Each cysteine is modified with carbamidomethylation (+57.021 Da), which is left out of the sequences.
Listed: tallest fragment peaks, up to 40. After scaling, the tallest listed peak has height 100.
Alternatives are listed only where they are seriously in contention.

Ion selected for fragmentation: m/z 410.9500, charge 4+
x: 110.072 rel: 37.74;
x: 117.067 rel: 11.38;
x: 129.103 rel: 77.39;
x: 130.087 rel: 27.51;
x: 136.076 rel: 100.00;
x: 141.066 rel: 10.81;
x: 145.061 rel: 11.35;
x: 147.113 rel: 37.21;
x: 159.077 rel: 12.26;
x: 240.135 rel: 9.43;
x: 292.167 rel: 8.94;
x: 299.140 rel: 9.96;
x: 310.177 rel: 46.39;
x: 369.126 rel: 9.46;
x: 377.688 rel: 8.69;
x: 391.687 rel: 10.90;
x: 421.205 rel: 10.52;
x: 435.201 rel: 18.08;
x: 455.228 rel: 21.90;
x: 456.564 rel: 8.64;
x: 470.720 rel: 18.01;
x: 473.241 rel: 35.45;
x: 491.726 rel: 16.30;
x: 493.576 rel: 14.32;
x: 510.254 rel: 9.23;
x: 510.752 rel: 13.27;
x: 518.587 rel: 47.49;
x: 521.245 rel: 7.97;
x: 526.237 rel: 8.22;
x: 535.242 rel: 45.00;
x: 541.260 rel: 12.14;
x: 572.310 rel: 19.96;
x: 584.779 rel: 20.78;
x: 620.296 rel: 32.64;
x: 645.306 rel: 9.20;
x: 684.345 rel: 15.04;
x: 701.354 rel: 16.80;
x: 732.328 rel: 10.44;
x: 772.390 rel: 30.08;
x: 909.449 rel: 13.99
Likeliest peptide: (carb)-AMRAMQHAEVYYK
Estimated probability: 0.99
PTMs: carbamylation on the N-terminus | Theoretical neutral mass: 1639.7599 Da | Error: +6.7 ppm | Intensity explained: 72% | Order not shown by the fragments: A1-R3, A4-Q6
Marked peaks: {"147.113": "y1 +K", "310.177": "y2 +Y", "473.241": "y3 +Y", "572.310": "y4 +V", "701.354": "y5 +E", "772.390": "y6 +A", "909.449": "y7 +H", "455.228": "y7^2", "620.296": "y10^2 +AMQ", "732.328": "b6", "435.201": "b7^2 +H", "470.720": "b8^2 +A", "535.242": "b9^2 +E", "584.779": "b10^2 +V", "129.103": "y1-18", "130.087": "y1-17", "292.167": "y2-18", "510.254": "y8-18^2", "526.237": "b9-18^2", "110.072": "Imm-H", "136.076": "Imm-Y"}

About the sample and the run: Organism: Homo sapiens. Spectra were acquired by HCD fragmentation.